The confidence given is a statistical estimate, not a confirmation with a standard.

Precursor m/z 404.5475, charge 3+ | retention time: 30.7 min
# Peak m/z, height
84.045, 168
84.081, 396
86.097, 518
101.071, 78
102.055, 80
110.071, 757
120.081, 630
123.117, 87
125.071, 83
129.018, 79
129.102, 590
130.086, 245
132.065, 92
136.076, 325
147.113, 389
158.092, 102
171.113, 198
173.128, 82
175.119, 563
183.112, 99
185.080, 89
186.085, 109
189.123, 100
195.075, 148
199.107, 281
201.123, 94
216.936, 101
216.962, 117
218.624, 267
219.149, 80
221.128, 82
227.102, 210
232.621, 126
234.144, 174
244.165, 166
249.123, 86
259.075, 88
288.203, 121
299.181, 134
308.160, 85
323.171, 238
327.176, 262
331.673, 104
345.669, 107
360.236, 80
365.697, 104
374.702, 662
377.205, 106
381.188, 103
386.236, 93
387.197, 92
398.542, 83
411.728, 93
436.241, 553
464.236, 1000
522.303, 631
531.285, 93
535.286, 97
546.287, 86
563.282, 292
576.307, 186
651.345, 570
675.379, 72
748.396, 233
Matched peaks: 84.045 -> Imm-E-H2O, 86.097 -> Imm-L/I, 102.055 -> Imm-E, 110.071 -> Imm-H, 136.076 -> Imm-Y, 158.092 -> y1-NH3, 175.119 -> y1, 199.107 -> int PE-CO, 227.102 -> int PE, 232.621 -> b4 2+, 288.203 -> y2, 299.181 -> a3, 327.176 -> b3, 345.669 -> b6 2+, 365.697 -> y6-H2O 2+, 374.702 -> y6 2+, 381.188 -> b7 2+, 398.542 -> parent-H2O 3+, 436.241 -> a4, 464.236 -> b4, 522.303 -> y4, 651.345 -> y5, 748.396 -> y6
Rank 1: [Acetyl]-RGAHPEAYLR
Confidence: likely, 80%
Not ruled out: another sequence or form (unlikely, 20%)
Neutral mass: 1210.621 Da

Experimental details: This sample is of Mus musculus origin. Sample conditions: strain: C57BL/6; material: jejunum enterocytes. The proteins had been digested by trypsin. Fragmentation = HCD.